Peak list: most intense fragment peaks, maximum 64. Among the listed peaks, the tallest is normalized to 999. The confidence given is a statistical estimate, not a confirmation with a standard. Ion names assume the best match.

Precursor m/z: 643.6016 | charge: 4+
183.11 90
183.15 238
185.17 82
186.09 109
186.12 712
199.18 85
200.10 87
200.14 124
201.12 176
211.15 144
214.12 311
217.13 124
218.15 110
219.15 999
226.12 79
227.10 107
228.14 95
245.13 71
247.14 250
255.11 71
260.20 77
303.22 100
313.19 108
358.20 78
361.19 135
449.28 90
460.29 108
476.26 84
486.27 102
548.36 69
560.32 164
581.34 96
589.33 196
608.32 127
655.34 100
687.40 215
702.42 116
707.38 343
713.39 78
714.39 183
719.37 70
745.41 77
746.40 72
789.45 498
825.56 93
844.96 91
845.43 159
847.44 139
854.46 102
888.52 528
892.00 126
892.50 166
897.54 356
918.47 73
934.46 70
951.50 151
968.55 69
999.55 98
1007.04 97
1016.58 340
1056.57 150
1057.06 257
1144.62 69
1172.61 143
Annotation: 460.29 [y_4]; 589.33 [y_5]; 702.42 [y_6]; 789.45 [y_7]; 888.52 [y_8]; 1016.58 [y_9]; 892.00 [y_16 2+]; 1007.04 [y_18 2+]; 247.14 [b_2]; 361.19 [b_3]; 1056.57 [b_19 2+]; 245.13 [y_2-NH3]; 999.55 [y_9-NH3]; 219.15 [a_2]; 228.14 [internal-GLG]; 313.19 [internal-VNV]; 892.50 [y_16 2+ iso1]; 1057.06 [b_19 2+ iso1]
Candidate sequences:
1. FVNVVDDVRGLGFHQVSLEVVRS, strong
Formula: C115H183N33O34
Mass error: +6.5 ppm
Bonds covered: 10 of 22
Protein match: Biopolymer transport protein exbD (exbD, A0A0K2G8T1)
Order not fixed by the main ion series: F1-V2, V8-H14, V20-S23

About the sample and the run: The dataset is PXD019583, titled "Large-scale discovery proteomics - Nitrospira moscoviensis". The analysed material came from Nitrospira moscoviensis. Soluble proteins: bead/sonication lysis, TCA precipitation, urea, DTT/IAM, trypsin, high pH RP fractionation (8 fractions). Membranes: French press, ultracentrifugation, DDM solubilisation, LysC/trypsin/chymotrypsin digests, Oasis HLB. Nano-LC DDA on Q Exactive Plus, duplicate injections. Recorded for this sample: strain: M-1; genome: NZ_CP011801.1; material: cells; medium: NOB mineral salts medium with nitrite; setting: membrane bioreactor, steady state; extract: membrane protein fraction (DDM solubilised). The digest was prepared with trypsin.